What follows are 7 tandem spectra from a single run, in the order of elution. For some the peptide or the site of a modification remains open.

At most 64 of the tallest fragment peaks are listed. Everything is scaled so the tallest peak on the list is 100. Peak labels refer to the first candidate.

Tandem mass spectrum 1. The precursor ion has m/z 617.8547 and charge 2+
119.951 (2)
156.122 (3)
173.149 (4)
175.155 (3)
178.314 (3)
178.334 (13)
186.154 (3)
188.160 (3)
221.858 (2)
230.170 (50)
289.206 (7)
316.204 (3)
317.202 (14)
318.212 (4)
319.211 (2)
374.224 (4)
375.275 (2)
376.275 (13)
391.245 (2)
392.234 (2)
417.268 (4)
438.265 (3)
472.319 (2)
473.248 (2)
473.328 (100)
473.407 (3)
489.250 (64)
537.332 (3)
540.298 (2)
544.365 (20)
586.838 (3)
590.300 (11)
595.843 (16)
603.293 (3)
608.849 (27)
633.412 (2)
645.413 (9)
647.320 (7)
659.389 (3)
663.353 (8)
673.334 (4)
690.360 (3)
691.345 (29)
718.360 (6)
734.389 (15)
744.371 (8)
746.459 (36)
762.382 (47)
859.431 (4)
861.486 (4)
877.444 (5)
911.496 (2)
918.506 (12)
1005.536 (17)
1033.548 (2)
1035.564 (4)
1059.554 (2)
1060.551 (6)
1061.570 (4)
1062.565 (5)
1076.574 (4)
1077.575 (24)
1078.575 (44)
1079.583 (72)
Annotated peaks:
* 376.28 = y1 +K[+229.1629]
* 473.33 = y2 +P
* 544.37 = y3 +A
* 645.41 = y4 +T
* 746.46 = y5 +T
* 861.49 = y6 +D
* 918.51 = y7 +G
* 317.20 = b1 +[+229.1629]-S
* 374.22 = b2 +G
* 489.25 = b3 +D
* 590.30 = b4 +T
* 691.35 = b5 +T
* 762.38 = b6 +A
* 859.43 = b7 +P
* 673.33 = b5-18
* 744.37 = b6-18
* 289.21 = a1
* 663.35 = a5
* 734.39 = a6
* 608.85 = parent-18(2+)
* 230.17 = intact tag
Suggested sequence: [+229.1629]-SGDTTAPK[+229.1629] [99%]

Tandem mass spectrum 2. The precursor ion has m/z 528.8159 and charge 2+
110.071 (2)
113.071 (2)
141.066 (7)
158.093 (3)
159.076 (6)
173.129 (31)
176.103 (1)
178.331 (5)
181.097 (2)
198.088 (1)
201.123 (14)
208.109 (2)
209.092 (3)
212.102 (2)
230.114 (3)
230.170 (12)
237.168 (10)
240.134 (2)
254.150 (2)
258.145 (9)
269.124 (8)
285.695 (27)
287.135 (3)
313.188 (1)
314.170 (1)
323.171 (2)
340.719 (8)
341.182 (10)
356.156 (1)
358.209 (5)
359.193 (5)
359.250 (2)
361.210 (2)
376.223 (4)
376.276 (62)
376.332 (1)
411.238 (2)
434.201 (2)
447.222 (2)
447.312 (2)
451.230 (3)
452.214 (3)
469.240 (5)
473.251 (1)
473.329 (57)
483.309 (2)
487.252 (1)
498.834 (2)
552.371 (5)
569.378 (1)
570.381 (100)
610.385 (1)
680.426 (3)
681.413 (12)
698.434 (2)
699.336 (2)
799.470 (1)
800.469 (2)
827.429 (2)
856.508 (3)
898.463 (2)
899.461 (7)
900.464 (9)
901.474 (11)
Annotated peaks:
* 376.28 = y1 +K[+229.1629]
* 473.33 = y2 +P
* 570.38 = y3 +P
* 698.43 = y4 +Q
* 856.51 = y6 +GT
* 201.12 = b2 +SL
* 258.15 = b3 +G
* 359.19 = b4 +T
* 487.25 = b5 +Q
* 359.25 = y1-17
* 552.37 = y3-18
* 680.43 = y4-18
* 681.41 = y4-17
* 240.13 = b3-18
* 341.18 = b4-18
* 469.24 = b5-18
* 173.13 = a2
* 141.07 = int. GT-18
* 159.08 = int. GT
* 212.10 = int. TQ-18
* 230.11 = int. TQ
* 269.12 = int. GTQ-18
* 287.14 = int. GTQ
* 323.17 = int. QPP
* 230.17 = intact tag
Suggested sequence: SLGTQPPK[+229.1629] [99%]

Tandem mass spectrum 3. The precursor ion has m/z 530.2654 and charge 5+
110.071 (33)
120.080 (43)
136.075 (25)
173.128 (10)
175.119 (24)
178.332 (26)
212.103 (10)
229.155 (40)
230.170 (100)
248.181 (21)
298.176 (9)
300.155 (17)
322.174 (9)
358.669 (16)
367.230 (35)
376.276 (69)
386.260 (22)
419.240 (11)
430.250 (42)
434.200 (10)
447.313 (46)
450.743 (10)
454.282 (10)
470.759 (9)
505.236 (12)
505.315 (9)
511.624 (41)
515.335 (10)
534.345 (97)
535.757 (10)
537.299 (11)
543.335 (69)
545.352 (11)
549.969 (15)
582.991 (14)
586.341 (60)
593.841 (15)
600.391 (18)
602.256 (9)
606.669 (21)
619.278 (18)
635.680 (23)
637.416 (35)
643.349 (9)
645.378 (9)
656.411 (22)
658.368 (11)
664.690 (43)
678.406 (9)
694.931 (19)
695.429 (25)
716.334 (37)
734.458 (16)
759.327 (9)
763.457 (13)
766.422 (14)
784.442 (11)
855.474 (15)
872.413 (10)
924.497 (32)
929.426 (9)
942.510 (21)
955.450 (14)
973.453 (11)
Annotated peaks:
* 175.12 = y1 +R
* 434.20 = y4 +GSD
* 505.24 = y5 +A
* 619.28 = y6 +N
* 716.33 = y7 +P
* 358.67 = y7(2+)
* 537.30 = y8(2+) +K[+229.1629]
* 593.84 = y9(2+) +L
* 658.37 = y10(2+) +E
* 759.33 = b6
* 872.41 = b7 +I
* 973.45 = b8 +T
* 535.76 = b9(2+) +P
* 602.26 = y6-17
* 955.45 = b8-18
* 110.07 = imm H
* 136.08 = imm Y
* 230.17 = intact tag
Suggested sequence: IC[+57.0215]ANHYITPMMELK[+229.1629]PNAGSDR [99%]

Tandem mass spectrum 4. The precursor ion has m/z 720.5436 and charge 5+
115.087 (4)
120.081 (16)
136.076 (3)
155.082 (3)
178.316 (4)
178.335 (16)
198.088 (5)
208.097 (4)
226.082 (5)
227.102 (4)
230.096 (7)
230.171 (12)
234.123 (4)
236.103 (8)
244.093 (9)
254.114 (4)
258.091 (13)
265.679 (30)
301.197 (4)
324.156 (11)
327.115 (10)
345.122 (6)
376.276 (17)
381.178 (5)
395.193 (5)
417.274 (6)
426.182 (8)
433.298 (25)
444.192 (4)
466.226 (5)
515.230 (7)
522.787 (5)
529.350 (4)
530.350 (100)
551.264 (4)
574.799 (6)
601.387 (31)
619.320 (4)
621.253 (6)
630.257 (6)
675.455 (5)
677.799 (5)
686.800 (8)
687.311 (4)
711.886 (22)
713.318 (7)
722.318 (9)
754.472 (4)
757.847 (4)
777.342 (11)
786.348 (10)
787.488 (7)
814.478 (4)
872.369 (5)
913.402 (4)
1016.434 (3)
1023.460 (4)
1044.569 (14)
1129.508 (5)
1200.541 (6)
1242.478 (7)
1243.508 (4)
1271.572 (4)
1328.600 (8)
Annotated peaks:
* 376.28 = y1 +K[+229.1629]
* 433.30 = y2 +G
* 530.35 = y3 +P
* 265.68 = y3(2+)
* 601.39 = y4 +A
* 301.20 = y4(2+)
* 787.49 = y6 +SV
* 1044.57 = y8 +PC[+57.0215]
* 522.79 = y8(2+)
* 244.09 = b2 +QD
* 630.26 = b12(2+)
* 686.80 = b13(2+) +L
* 722.32 = b14(2+) +A
* 757.85 = b15(2+) +A
* 786.35 = b16(2+) +G
* 226.08 = b2-18
* 1242.48 = b12-17
* 621.25 = b12-18(2+)
* 677.80 = b13-18(2+)
* 713.32 = b14-18(2+)
* 777.34 = b16-18(2+)
* 155.08 = int. PG
* 227.10 = int. PE
* 230.10 = int. PC[+57.0215]-28
* 258.09 = int. PC[+57.0215]
* 324.16 = int. PPE
* 327.12 = int. PC[+57.0215]S-18
* 345.12 = int. PC[+57.0215]S
* 381.18 = int. GPPE
* 395.19 = int. PPEA
* 444.19 = int. PC[+57.0215]SV
* 515.23 = int. PC[+57.0215]SVA
* 120.08 = imm F
* 230.17 = intact tag
Suggested sequence: QDPGTDRTEDSGLAAGPPEAAGENFAPC[+57.0215]SVAPGK[+229.1629] [90%]

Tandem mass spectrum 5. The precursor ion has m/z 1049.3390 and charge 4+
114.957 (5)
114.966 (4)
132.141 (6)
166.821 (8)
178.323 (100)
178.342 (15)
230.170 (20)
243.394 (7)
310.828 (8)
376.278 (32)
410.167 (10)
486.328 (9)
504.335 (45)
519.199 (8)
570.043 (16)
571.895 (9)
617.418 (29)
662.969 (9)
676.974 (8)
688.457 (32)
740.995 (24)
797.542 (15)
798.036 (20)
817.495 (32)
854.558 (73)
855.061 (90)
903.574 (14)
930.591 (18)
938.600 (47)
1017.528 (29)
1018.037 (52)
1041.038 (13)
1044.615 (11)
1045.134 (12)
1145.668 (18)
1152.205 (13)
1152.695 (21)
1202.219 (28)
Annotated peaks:
* 376.28 = y1 +K[+229.1629]
* 504.34 = y2 +Q
* 617.42 = y3 +L
* 688.46 = y4 +A
* 817.50 = y5 +E
* 930.59 = y6 +L
* 1044.62 = y7 +N
* 1145.67 = y8 +T
* 571.90 = b4(2+)
* 676.97 = b6(2+) +PI
* 741.00 = b7(2+) +Q
* 797.54 = b8(2+) +L
* 855.06 = b9(2+) +N[+0.9840]
* 903.57 = b10(2+) +P
* 1045.13 = b13(2+) +APD
* 1152.70 = b16(2+) +GSA
* 1202.22 = b17(2+) +V
* 230.17 = intact tag
Suggested sequence: [+229.1629]-K[+229.1629]K[+229.1629]PTPIQLN[+0.9840]PAPDGSAVNGTSSAETNLEALQK[+229.1629] [35%] or [+229.1629]-K[+229.1629]K[+229.1629]PTPIQLNPAPDGSAVN[+0.9840]GTSSAETNLEALQK[+229.1629] [35%] or something unlisted [30%]
Same sequence; the site is what is uncertain.

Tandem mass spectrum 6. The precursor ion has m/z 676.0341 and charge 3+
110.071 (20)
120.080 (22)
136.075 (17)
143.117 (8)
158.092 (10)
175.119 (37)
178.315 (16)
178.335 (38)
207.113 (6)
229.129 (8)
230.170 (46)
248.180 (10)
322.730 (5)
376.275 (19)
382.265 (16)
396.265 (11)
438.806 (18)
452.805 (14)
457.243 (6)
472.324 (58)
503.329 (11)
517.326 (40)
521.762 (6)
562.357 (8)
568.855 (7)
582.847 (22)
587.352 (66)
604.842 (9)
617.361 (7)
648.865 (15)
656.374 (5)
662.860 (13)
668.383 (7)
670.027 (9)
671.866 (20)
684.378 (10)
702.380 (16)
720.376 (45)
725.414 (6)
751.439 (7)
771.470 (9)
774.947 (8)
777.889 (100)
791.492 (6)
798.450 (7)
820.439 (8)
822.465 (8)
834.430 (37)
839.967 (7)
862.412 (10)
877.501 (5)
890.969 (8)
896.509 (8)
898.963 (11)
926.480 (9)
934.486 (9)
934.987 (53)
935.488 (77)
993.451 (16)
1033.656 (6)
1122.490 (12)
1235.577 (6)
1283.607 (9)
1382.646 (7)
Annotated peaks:
* 175.12 = y1 +R
* 472.32 = y4 +LLA
* 587.35 = y5 +D
* 702.38 = y6 +N[+0.9840]
* 862.41 = y7 +C[+57.0215]
* 993.45 = y8 +M
* 1122.49 = y9 +E
* 1235.58 = y10 +L
* 1382.65 = y11 +F
* 322.73 = b2(2+) +[+229.1629]-GK[+229.1629]
* 396.27 = b3(2+) +F
* 452.81 = b4(2+) +L
* 517.33 = b5(2+) +E
* 582.85 = b6(2+) +M
* 662.86 = b7(2+) +C[+57.0215]
* 720.38 = b8(2+) +N[+0.9840]
* 777.89 = b9(2+) +D
* 834.43 = b10(2+) +L
* 890.97 = b11(2+) +L
* 158.09 = y1-17
* 229.13 = y2-17
* 670.03 = parent-18(3+)
* 120.08 = imm F
* 230.17 = intact tag
Suggested sequence: [+229.1629]-GK[+229.1629]FLEMC[+57.0215]N[+0.9840]DLLAR [99%]

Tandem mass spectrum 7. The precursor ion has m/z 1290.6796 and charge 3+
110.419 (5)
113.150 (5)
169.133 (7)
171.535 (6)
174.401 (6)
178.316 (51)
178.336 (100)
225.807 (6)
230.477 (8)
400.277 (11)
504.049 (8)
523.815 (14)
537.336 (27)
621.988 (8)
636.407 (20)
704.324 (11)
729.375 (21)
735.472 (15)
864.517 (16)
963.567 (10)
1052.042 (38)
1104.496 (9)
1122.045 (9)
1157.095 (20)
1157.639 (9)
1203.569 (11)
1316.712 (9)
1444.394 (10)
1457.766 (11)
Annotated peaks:
* 704.32 = y6
* 1104.50 = y10
* 1203.57 = y11 +V
* 1052.04 = y17(2+)
* 1157.10 = y19(2+) +PI
* 400.28 = b2 +[+229.1629]-GL
* 537.34 = b3 +H
* 636.41 = b4 +V
* 735.47 = b5 +V
* 864.52 = b6 +E
* 963.57 = b7 +V
* 1457.77 = b11
* 729.38 = b11(2+)
* 523.82 = b8-18(2+)
Suggested sequence: [+229.1629]-GLHVVEVTYDDVPIPNSPFK[+229.1629]VAVTEGC[+57.0215]QPSR via the M+1 peak [90%]

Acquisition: Origin (species): Homo sapiens. Sample conditions: material: cultured cells. Digested with trypsin. Run on Orbitrap Fusion Lumos, fragmented with HCD.